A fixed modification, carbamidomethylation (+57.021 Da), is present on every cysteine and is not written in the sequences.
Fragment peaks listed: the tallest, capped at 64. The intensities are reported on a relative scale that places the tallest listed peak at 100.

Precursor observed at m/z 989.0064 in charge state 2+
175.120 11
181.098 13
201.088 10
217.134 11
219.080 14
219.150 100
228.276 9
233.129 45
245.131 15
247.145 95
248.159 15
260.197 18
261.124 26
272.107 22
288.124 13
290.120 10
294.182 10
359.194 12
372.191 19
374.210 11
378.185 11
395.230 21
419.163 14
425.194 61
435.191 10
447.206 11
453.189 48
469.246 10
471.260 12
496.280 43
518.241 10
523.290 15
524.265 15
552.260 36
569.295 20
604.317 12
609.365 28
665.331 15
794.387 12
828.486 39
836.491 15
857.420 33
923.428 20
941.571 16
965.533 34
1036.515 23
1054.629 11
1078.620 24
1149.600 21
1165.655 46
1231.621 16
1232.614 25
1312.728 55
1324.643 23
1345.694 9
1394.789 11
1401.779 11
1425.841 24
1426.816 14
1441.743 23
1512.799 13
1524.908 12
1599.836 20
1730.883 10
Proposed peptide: FVMSAEFSIENLLTFTK
Conf.: 99%
Chemical formula: C92H141N19O27S
Cleavages seen: 12 of 16
Source protein: Protein disulfide-isomerase (erp57, Q587N3)
Protein positions: 326-342
Peak assignments: 201.09: internal AE; 219.08: internal MS; 219.15: a2; 247.15: b2; 248.16: y2; 272.11: internal MSA-H2O; 290.12: internal MSA; 378.19: b3; 395.23: y3; 419.16: internal MSAE; 435.19: internal SAEF; 447.21: b4-H2O; 496.28: y4; 518.24: b5-H2O; 609.37: y5; 836.49: y7; 857.42: y15-NH3²⁺; 965.53: y8; 1078.62: y9; 1165.66: y10; 1312.73: y11; 1512.80: y13; 1599.84: y14; 1730.88: y15

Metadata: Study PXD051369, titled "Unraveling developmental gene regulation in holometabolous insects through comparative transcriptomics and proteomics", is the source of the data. This sample is of Bombyx mori origin. Recorded for this sample: material: whole animal; time: pupa, day 3 post-pupation; stage: pupa. The protein sample was treated with trypsin for digestion. For these measurements the instrument was Orbitrap Exploris 480 and fragmentation was done by HCD.